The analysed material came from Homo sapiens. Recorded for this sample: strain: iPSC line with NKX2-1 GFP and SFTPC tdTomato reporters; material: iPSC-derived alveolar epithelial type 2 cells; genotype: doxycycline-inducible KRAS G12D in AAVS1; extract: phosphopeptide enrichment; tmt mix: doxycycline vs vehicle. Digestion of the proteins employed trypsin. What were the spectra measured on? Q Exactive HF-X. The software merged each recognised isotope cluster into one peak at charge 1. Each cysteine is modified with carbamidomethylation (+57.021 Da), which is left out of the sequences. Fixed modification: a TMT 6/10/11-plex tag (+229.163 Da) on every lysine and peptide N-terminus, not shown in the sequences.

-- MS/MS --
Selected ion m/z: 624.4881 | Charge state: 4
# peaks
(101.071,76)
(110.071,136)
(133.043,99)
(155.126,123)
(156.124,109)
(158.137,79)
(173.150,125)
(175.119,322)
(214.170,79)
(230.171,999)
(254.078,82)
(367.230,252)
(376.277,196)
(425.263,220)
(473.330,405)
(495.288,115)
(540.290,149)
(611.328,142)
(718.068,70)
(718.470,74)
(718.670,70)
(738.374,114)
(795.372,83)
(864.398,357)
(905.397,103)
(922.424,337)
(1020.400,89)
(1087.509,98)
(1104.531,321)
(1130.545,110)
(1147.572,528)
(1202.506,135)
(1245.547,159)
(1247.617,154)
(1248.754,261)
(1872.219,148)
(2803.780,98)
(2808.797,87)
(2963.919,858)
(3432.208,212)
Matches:
  HQQDS[Phospho]DLS[Phospho]AACS[Phospho]DADLHR (prob. 0.98)
Modifications: phosphorylation on S5, phosphorylation on S8 and phosphorylation on S12
Theoretical neutral mass: 2493.9226 Da
Precursor mass error: +0.3 ppm
Bonds covered: 8 of 17
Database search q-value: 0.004
Protein: Ubiquitin carboxyl-terminal hydrolase 42 (USP42, Q9H9J4)
Measured neutral mass: 2493.923 Da
Labelled peaks: Q immonium 101.071 | H immonium 110.071 | C(cam) immonium 133.043 | y_1 175.119 | whole tag 230.171 | b_1 367.230 | y_3 425.263 | b_2 495.288 | y_4 540.290 | y_5 611.328 | b_4 738.374 | y_7-H3PO4 795.372 | b_6-H3PO4 922.424 | b_6 1020.400 | b_8-H3PO4 1202.506